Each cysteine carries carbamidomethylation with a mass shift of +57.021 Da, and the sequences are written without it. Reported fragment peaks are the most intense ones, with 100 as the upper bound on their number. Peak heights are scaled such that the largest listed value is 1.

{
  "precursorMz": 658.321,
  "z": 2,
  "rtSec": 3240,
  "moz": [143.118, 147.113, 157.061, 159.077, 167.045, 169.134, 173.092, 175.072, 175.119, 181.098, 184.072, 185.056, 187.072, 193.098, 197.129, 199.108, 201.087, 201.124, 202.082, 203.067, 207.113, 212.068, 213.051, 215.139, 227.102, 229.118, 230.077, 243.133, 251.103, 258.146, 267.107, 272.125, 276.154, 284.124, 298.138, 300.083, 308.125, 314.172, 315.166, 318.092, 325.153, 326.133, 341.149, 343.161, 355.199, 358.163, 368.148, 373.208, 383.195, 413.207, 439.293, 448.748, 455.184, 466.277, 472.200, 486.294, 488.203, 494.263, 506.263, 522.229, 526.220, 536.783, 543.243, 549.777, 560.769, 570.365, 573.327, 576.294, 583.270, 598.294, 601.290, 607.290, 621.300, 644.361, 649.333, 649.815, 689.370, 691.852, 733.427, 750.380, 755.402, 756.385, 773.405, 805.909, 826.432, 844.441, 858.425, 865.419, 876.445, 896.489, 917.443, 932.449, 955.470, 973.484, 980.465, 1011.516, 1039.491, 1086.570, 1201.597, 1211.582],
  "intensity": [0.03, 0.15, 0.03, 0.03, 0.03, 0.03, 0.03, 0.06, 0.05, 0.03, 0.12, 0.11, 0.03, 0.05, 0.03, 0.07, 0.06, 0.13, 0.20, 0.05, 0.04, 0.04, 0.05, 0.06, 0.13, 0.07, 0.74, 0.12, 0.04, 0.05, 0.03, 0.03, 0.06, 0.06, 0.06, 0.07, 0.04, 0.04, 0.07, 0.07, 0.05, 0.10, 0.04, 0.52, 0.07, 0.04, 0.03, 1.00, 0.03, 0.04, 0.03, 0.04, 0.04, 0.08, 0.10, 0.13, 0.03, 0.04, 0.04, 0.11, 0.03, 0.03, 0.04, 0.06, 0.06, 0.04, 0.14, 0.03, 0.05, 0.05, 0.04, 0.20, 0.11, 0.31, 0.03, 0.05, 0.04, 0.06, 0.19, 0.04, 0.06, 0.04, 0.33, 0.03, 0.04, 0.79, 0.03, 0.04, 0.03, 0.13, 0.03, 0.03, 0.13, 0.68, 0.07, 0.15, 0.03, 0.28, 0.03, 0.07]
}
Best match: NDLEAEASLPEK
Confidence in the match: 0.99
Calculated monoisotopic mass: 1314.6303 Da; Backbone bonds with an ion: 11 of 11; Source protein: Nucleolar protein 16 (NOP16, Q9Y3C1); Protein positions: 95-106; Protein's organism: Homo sapiens; Observed mass: 1314.627 Da
Peak labels: 373.208 y3, 844.441 y8, 230.077 b2, 973.484 y9, 343.161 b3, 773.405 y7, 644.361 y6, 1086.570 y10, 202.082 a2, 147.113 y1, 573.327 y5, 486.294 y4, 955.470 y9-H2O, 227.102 PE internal, 201.124 SL internal, 243.133 LE internal, 472.200 b4, 326.133 b3-NH3, 315.166 a3, 355.199 y3-H2O, 199.108 PE-CO internal, 229.118 DL internal, 215.139 LE-CO internal, 201.087 EA internal, 755.402 y7-H2O, 276.154 y2, 213.051 b2-NH3, 325.153 b3-H2O, 258.146 y2-H2O, 649.815 precursor-NH3++, 543.243 b5, 314.172 y6-NH3++, 756.385 y7-NH3, 358.163 DLE internal, 212.068 b2-H2O, 826.432 y8-H2O, 159.077 AS internal, 173.092 EA-CO internal, 1201.597 y11, 526.220 b5-NH3, 272.125 AEA internal

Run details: Sample source (organism): Homo sapiens. Conditions of this sample: strain: NB4; material: cells; medium: RPMI-1640; method: label-free nanoLC-MS/MS, Q Exactive, Top10 HCD. Fragmentation mode: HCD.